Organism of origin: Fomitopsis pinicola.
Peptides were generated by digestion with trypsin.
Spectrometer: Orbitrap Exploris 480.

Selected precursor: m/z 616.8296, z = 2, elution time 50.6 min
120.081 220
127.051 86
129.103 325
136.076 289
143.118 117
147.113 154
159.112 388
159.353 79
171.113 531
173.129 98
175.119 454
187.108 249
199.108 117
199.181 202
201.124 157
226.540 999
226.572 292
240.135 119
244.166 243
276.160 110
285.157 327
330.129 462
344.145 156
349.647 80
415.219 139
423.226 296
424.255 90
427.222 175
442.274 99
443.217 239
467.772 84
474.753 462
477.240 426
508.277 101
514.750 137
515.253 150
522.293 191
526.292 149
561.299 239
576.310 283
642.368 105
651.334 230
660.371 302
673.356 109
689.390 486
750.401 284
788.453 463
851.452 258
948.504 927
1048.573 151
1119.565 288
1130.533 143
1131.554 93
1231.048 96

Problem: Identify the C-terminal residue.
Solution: Lysine, written K.

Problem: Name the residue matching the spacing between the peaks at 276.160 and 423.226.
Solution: The two peaks differ by 147.066; this matches phenylalanine (F), residue mass 147.068.

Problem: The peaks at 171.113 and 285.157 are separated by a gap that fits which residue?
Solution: A residue mass of 114.043, that of asparagine (N), matches the observed gap of 114.044.

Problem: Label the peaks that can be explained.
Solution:
y1 +K 147.113
y2 +E 276.160
y3 +F 423.226
y4 +V 522.293
y5 +E 651.334
y6 +V 750.401
y7 +T 851.452
y8 +P 948.504
y8^2 474.753
y10 +GN 1119.565
b2 +IG 171.113
b3 +N 285.157
y1-H2O 129.103
a2 143.118
int(PTVEVF) 673.356
imm(F) 120.081

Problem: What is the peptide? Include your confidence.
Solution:
  IGNPTVEVFEK, 99%

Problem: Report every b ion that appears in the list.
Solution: b2 and b3.

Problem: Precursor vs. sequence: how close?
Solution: Calculated m/z 616.8297 implies an error of -0.2 ppm.